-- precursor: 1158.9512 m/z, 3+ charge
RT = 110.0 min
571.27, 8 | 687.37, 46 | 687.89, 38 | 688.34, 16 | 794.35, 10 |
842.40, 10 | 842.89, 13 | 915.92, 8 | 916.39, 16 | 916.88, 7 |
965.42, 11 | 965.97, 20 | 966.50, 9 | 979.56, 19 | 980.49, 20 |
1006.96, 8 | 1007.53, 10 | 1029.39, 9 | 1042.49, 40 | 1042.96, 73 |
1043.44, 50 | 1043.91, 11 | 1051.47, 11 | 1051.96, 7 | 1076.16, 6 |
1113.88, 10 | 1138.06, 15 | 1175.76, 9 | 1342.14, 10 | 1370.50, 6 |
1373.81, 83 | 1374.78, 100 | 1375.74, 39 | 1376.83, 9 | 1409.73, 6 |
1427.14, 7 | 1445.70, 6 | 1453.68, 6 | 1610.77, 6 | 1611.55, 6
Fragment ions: 571.27 (y5), 979.56 (y9), 1373.81 (y13), 687.37 (y13²⁺), 842.40 (b13²⁺), 915.92 (b14²⁺ +F), 965.97 (b15²⁺ +V), 1006.96 (b16-H2O²⁺), 1042.49 (b17-H2O²⁺), 1051.47 (b17²⁺ or y20-H2O²⁺)
Peptide candidates: {"[TMTpro]-ATEEYQSGQGTQVFVTAPPSLPVVIGPLER": "60%"}
Precursor neutral mass: 3473.832 Da

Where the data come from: Sample from Macaca mulatta. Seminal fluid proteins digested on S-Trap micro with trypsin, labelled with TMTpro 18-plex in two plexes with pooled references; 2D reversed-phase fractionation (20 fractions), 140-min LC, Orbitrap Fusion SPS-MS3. Recorded for this sample: run type: fraction series; material: seminal fluid; mixed conditions: pre-THC, moderate THC, heavy THC and post-discontinuation samples plus pooled reference. Proteins were digested with trypsin. Data were collected on Orbitrap Fusion. Low-resolution MS/MS; allow 0.5 m/z on fragment masses.